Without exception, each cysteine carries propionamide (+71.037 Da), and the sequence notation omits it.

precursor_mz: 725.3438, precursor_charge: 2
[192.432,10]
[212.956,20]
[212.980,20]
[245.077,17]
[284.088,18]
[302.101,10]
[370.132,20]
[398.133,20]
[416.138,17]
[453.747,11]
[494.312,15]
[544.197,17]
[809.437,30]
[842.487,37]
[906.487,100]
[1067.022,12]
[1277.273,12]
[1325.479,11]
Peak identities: [(494.312, "y4"), (809.437, "y7 +PAM[Oxidation]"), (906.487, "y8 +P"), (453.747, "y8²⁺"), (245.077, "b2 +[Formyl]-ES"), (302.101, "b3 +G"), (416.138, "b4 +N"), (544.197, "b5 +Q"), (842.487, "y8-CH4SO"), (284.088, "b3-H2O"), (398.133, "b4-H2O")]
Candidates, best first:
  [Formyl]-ESGNQPPAM[Oxidation]LPHK, probability 0.85
Modifications: formylation on the N-terminus and oxidation on M9 | Intensity explained: 73% | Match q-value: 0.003 | Taxon: Bos taurus | Observed mass: 1448.673 Da | Order not fixed by the main ion series: E1-S2, P7-M9, L10-K13

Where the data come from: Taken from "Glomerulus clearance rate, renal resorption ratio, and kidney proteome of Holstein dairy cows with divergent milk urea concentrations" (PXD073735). Sampled organism(s): Bos taurus. Digestion enzyme: trypsin. Data acquired on Q Exactive HF.